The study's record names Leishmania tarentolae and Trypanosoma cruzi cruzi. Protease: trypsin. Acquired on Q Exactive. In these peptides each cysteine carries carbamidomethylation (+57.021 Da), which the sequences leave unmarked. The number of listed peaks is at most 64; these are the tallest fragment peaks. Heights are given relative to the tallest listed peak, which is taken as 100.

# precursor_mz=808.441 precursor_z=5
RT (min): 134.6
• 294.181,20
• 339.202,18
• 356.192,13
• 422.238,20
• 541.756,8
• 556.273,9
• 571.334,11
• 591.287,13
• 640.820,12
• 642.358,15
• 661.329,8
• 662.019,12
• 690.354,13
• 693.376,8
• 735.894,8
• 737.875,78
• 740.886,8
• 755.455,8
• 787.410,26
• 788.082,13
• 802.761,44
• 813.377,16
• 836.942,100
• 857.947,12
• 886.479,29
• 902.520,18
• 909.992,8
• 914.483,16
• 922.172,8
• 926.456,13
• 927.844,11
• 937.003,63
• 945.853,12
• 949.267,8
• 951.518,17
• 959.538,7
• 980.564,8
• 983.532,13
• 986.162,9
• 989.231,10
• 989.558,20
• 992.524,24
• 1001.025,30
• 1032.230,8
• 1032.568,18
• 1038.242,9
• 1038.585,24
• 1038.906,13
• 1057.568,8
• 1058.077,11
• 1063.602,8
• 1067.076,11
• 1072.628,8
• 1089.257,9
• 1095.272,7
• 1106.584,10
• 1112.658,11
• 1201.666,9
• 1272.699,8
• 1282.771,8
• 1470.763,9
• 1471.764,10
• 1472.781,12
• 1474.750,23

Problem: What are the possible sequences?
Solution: LNQAEAEGIFLAGRPFIPLQTVVVPQGRVDEYHVFK, secure, 99%

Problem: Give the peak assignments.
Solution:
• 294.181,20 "y2"
• 339.202,18 "internal-PLQ"
• 356.192,13 "b3"
• 422.238,20 "?"
• 541.756,8 "?"
• 556.273,9 "b5"
• 571.334,11 "?"
• 591.287,13 "?"
• 640.820,12 "?"
• 642.358,15 "?"
• 661.329,8 "?"
• 662.019,12 "?"
• 690.354,13 "?"
• 693.376,8 "y5"
• 735.894,8 "b14++"
• 737.875,78 "y12++"
• 740.886,8 "?"
• 755.455,8 "?"
• 787.410,26 "y13++"
• 788.082,13 "?"
• 802.761,44 "?"
• 813.377,16 "b8"
• 836.942,100 "y14++"
• 857.947,12 "b16++"
• 886.479,29 "y15++"
• 902.520,18 "?"
• 909.992,8 "?"
• 914.483,16 "b17++"
• 922.172,8 "?"
• 926.456,13 "b9"
• 927.844,11 "y24+++"
• 937.003,63 "y16++"
• 945.853,12 "?"
• 949.267,8 "?"
• 951.518,17 "y25+++"
• 959.538,7 "?"
• 980.564,8 "?"
• 983.532,13 "?"
• 986.162,9 "?"
• 989.231,10 "y26+++"
• 989.558,20 "y26+++ isotope"
• 992.524,24 "y17-NH3++"
• 1001.025,30 "y17++"
• 1032.230,8 "?"
• 1032.568,18 "?"
• 1038.242,9 "y27+++"
• 1038.585,24 "y27+++ isotope"
• 1038.906,13 "?"
• 1057.568,8 "y18++"
• 1058.077,11 "y18++ isotope"
• 1063.602,8 "?"
• 1067.076,11 "?"
• 1072.628,8 "?"
• 1089.257,9 "?"
• 1095.272,7 "?"
• 1106.584,10 "?"
• 1112.658,11 "?"
• 1201.666,9 "?"
• 1272.699,8 "?"
• 1282.771,8 "?"
• 1470.763,9 "b14"
• 1471.764,10 "b14 isotope"
• 1472.781,12 "?"
• 1474.750,23 "y12"

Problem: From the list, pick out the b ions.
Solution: b3, b5, b8, b9, b14, b16 and b17.

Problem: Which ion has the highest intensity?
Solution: m/z 836.942 is y14++: the last 14 residues (VVPQGRVDEYHVFK), charge 2+.

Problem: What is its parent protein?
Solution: Putative 50S ribosomal protein L16 (C3747_101g14, A0A2V2X0U1, Trypanosoma cruzi), residues 131 to 166.